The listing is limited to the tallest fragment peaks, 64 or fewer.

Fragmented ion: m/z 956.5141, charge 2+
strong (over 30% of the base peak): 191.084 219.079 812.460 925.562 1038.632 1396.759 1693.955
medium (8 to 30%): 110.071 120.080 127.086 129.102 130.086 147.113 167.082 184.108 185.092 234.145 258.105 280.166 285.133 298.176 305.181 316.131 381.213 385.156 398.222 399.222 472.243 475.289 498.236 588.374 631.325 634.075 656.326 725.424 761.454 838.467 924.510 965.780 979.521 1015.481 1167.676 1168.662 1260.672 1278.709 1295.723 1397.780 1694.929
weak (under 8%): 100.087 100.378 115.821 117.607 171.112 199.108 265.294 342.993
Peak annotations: immonium H = 110.071; y1-H2O = 129.102; y1-NH3 = 130.086; y1 = 147.113; internal PS-H2O = 167.082; internal LG = 171.112; internal PS = 185.092; a2 = 191.084; b2 = 219.079; y2 = 234.145; internal PSL-H2O = 280.166; internal PSL = 298.176; y3 = 305.181; b3 = 316.131; b4-H2O = 385.156; internal PSLT = 399.222; internal LTQE = 472.243; y5 = 475.289; b5-H2O = 498.236; y6 = 588.374; internal PSLTQE = 656.326; y7 = 725.424; y8 = 812.460; y16-H2O++ = 838.467; precursor-CH4SO++ = 924.510; y9 = 925.562; y10 = 1038.632; y11 = 1167.676; y12-NH3 = 1278.709; y12 = 1295.723; y13 = 1396.759; y16 = 1693.955
Putative IDs:
1) M(ox)APSLTQEILSHLGLASK: very strong
Molecular formula: C83H142N22O27S
Explained intensity: 73%
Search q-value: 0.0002
Neutral mass: 1911.014 Da
Order not shown by the fragments: M1-A2, S4-L5, G14-L15

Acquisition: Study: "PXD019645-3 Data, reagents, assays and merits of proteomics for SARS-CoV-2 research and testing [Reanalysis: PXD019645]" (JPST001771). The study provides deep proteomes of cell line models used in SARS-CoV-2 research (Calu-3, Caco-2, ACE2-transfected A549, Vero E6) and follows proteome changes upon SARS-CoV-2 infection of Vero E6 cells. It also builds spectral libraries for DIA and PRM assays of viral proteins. Proteolytic enzyme: trypsin. Acquisition was done on Orbitrap Fusion Lumos.